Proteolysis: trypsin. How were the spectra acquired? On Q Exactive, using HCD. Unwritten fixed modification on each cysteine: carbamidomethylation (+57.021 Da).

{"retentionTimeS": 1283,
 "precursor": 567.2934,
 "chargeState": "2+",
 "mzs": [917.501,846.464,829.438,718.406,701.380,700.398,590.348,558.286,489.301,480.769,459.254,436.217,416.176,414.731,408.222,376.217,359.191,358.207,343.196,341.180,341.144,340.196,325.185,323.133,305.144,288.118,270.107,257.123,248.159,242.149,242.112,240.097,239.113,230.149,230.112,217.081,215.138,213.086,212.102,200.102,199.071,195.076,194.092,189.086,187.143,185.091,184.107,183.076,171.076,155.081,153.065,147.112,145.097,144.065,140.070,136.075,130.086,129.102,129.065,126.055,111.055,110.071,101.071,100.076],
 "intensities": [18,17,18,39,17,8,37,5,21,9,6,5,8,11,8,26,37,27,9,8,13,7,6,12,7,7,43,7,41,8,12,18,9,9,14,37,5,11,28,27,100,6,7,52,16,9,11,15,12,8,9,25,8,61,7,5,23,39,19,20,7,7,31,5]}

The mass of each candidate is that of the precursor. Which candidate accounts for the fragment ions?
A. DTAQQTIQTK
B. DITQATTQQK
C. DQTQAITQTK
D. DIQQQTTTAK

DTAQQTIQTK, choice A.

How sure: very strong
Peaks accounted for: {"y(1) +K": 147.11, "y(2) +T": 248.16, "y(3) +Q": 376.22, "y(4) +I": 489.30, "y(5) +T": 590.35, "y(6) +Q": 718.41, "y(7) +Q": 846.46, "y(8) +A": 917.50, "y(8)²⁺": 459.25, "b(2) +DT": 217.08, "b(3) +A": 288.12, "b(4) +Q": 416.18, "y(1)-H2O": 129.10, "y(1)-NH3": 130.09, "y(2)-H2O": 230.15, "y(3)-H2O": 358.21, "y(3)-NH3": 359.19, "y(6)-H2O": 700.40, "y(6)-NH3": 701.38, "y(7)-NH3": 829.44, "y(7)-H2O²⁺": 414.73, "b(2)-H2O": 199.07, "b(3)-H2O": 270.11, "a(2)": 189.09, "precursor-H2O²⁺": 558.29, "int(TI-CO)": 187.14, "int(AQ)": 200.10, "int(QT-H2O)": 212.10, "int(TI)": 215.14, "int(QT)": 230.11, "int(IQ)": 242.15, "int(QQ)": 257.12, "int(QTI-H2O)": 325.19, "int(QTI)": 343.20, "imm Q": 101.07}